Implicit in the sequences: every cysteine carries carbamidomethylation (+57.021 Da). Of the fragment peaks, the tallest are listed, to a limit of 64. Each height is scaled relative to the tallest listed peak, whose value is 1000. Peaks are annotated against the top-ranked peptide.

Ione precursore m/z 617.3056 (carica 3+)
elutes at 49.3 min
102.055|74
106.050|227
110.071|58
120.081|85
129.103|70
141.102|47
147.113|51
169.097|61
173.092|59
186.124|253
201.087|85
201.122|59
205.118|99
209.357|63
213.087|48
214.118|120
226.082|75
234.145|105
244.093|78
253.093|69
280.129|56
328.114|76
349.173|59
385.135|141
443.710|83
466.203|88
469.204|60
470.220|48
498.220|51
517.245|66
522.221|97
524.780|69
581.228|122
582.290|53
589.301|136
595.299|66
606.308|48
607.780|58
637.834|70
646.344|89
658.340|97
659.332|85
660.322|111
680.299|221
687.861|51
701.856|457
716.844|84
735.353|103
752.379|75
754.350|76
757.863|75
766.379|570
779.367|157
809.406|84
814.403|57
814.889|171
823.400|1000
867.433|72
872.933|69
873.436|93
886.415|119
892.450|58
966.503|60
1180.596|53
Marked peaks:
- b14²⁺, 823.400
- b13²⁺, 766.379
- b12²⁺, 701.856
- a2, 186.124
- y1, 106.050
- b6, 680.299
- b14-NH3²⁺, 814.889
- b7, 779.367
- b10²⁺, 589.301
- b5, 581.228
- b2, 214.118
- y2, 205.118
- b15²⁺ 13C, 873.436
- b4, 466.203
- int. EN, 244.093
- int. EN-H2O, 226.082
- b13-NH3²⁺, 757.863
- y13-H2O²⁺, 752.379
- imm(E), 102.055
- b11²⁺, 637.834
- int. DH, 253.093
- b15²⁺, 872.933
- b9²⁺, 524.780
- int. PQEN, 469.204
- b8, 892.450
- imm(H), 110.071
Assignment: NVDHDVVIREPQENVS
ID confidence: near certain
Modifications: none
Formula: C77H124N24O29
Precursor mass error: -0.9 ppm
Cleavages seen: 13 of 15
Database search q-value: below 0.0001
Protein's organism: Arabidopsis thaliana
Observed mass: 1848.895 Da
Order taken from the database: N1-V2, D3-H4

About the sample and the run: Derived from Arabidopsis thaliana. Sample conditions: strain: Columbia-0; genotype: wild type. enzyme=trypsin. The peptide ions were fragmented by HCD; the mass spectrometer was Q Exactive HF.